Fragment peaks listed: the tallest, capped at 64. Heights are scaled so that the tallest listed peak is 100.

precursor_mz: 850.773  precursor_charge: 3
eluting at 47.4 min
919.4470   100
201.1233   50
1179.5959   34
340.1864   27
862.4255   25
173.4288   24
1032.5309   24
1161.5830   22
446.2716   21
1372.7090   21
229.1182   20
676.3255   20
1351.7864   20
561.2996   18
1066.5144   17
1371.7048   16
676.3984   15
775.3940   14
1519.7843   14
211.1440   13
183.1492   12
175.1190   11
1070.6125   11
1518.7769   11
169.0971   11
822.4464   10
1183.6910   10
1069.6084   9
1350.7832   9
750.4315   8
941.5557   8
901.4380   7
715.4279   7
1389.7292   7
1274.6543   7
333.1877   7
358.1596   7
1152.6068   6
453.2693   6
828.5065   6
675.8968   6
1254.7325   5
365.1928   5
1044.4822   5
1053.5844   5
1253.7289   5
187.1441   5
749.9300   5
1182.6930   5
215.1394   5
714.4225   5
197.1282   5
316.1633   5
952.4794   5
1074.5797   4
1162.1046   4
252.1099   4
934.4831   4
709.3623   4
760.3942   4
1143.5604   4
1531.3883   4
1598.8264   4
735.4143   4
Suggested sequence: DLESGSLLHNLPLEIGSVDDISAR (confident)
Formula: C109H180N30O40
Calculated mass: 2549.2973 Da
Explained intensity: 70%
Backbone bonds with an ion: 16 of 23
Measured neutral mass: 2549.297 Da
Order not shown by the fragments: D1-L2, S4-H9, S22-A23
Annotated peaks:
mz,ion
175.1190,y1
183.1492,internal-LP-CO
201.1233,a2
211.1440,internal-LP
229.1182,b2
252.1099,internal-HN
316.1633,y3-NH3
333.1877,y3
340.1864,internal-PLE
358.1596,b3
365.1928,internal-LHN
446.2716,y4
453.2693,internal-LPLE
561.2996,y5
676.3255,y6
775.3940,y7
862.4255,y8
901.4380,y9-H2O
919.4470,y9
952.4794,b9
1032.5309,y10
1066.5144,b10
1143.5604,y11-H2O
1161.5830,y11
1179.5959,b11
1274.6543,y12
1371.7048,y13
1372.7090,b13-NH3
1389.7292,b13
1518.7769,b14
1519.7843,b14 M+1
1598.8264,y15

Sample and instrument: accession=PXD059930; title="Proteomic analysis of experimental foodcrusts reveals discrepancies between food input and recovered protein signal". The digesting enzyme was trypsin. Data were collected with HCD fragmentation on Orbitrap Fusion.